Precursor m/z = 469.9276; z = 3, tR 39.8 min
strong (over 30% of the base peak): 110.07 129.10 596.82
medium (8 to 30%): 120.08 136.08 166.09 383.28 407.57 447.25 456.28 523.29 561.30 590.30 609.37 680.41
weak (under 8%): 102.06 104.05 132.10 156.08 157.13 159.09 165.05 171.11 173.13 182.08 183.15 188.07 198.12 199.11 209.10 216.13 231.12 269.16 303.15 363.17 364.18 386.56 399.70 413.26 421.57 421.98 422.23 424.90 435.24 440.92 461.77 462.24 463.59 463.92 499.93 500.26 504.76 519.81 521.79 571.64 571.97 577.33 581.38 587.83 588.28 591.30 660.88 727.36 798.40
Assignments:
596.82 y(11)^2
120.08 Imm-F
166.09 y(1)
561.30 y(10)^2
447.25 y(8)^2
216.13 b(2)
463.92 p-H2O^3
440.92 y(12)^3
521.79 b(10)^2
199.11 b(2)-NH3
504.76 y(9)^2
269.16 b(3)-H2O
660.88 y(12)^2
198.12 b(2)-H2O
Peptide candidates:
1. SKAIDRGTRGISF | 99%
Calculated mass: 1406.7630 Da | Measured neutral mass: 1406.761 Da | Residues the ladder does not order: R6-G10, I11-S12

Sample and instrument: In terms of species, the sample is from Homo sapiens. Sarkosyl-insoluble filaments were extracted from cortex of individuals with FTLD-TDP Type C and analysed by chymotryptic peptide mass spectrometry. The aim was to identify the proteins that make up the filaments, including ANXA11 together with TDP-43. Runs are STAGE-tip peptide fractions from two individuals. Experimental condition: material: prefrontal cortex, sarkosyl-insoluble filament extract; clinical group: FTLD-TDP type C; extract: sarkosyl-insoluble, chymotrypsin digest; fraction: 4. Protease: chymotrypsin. Instrument = Q Exactive Plus; fragmentation = HCD.